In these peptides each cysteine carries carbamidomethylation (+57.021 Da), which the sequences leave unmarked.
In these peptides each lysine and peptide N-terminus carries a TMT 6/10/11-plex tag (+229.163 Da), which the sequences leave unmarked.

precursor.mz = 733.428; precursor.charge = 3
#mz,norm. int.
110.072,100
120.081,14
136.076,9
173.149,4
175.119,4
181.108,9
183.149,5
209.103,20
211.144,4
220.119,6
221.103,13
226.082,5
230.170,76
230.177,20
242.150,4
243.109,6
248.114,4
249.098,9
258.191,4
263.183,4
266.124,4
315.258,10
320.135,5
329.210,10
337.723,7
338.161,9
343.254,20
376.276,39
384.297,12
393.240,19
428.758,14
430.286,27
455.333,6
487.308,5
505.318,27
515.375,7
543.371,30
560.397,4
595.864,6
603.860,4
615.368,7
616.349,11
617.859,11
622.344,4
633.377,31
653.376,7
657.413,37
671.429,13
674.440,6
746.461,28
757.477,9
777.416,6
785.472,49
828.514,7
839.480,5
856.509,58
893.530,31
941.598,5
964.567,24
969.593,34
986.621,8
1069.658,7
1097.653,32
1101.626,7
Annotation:
* 110.072 = immonium H
* 120.081 = immonium F
* 181.108 = internal HA-28
* 209.103 = internal HA
* 230.170 = tag ion
* 242.150 = internal LQ
* 243.109 = internal NQ
* 266.124 = internal QH
* 315.258 = a1
* 343.254 = b1
* 376.276 = y1
* 430.286 = b2
* 487.308 = y2-18
* 505.318 = y2
* 515.375 = a3
* 543.371 = b3
* 615.368 = y3-18
* 616.349 = y3-17
* 617.859 = b9^2
* 633.377 = y3
* 653.376 = b10^2
* 657.413 = b4
* 746.461 = y4
* 757.477 = a5
* 785.472 = b5
* 828.514 = a6
* 839.480 = b6-17
* 856.509 = b6
* 893.530 = y5
* 941.598 = a7
* 964.567 = y6
* 969.593 = b7
* 1069.658 = a8
* 1097.653 = b8
* 1101.626 = y7
Candidates:
1) ISINQALQHAFIQEK (99%)
Mods: only the fixed ones
Molecular formula: C94[13C]8H166N24[15N]2O27
Theoretical neutral mass: 2197.2625 Da
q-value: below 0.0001
Taxon: Homo sapiens
Observed mass: 2197.262 Da
Order not fixed by the main ion series: none

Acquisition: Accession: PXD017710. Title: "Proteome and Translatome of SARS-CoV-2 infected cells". The sample is from Homo sapiens. Experimental condition: run type: fraction series; material: cells; fraction: 7. Proteolytic enzyme: trypsin. Setup: Q Exactive HF, HCD.